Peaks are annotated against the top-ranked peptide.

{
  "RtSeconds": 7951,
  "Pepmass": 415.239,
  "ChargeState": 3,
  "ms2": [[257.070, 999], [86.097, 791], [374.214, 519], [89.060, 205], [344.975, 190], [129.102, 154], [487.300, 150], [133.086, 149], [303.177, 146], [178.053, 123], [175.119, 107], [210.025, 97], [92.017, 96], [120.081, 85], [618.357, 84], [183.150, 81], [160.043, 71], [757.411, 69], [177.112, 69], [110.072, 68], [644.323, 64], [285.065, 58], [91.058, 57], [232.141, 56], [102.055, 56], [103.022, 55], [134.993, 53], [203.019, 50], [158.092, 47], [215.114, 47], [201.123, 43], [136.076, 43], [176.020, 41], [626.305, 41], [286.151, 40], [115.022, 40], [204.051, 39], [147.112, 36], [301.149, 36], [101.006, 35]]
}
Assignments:
86.10,immonium L/I
102.06,immonium E
158.09,y1-NH3
175.12,y1
215.11,y2-NH3
232.14,y2
286.15,y3-NH3
301.15,b3
303.18,y3
374.21,y4
487.30,y5
626.31,b6-H2O
644.32,b6
757.41,b7
Proposed sequence: GKDLTELIAAGR (low); else GKDITELIAAGR (low)
The sequence fits with Ile and with Leu.
Observed mass: 1242.695 Da

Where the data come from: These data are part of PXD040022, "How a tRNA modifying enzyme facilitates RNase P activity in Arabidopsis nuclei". Source organism: Nicotiana benthamiana. Experimental condition: material: leaves; extract: immunoprecipitation. Digestion protease: trypsin. Acquisition instrument: Q Exactive.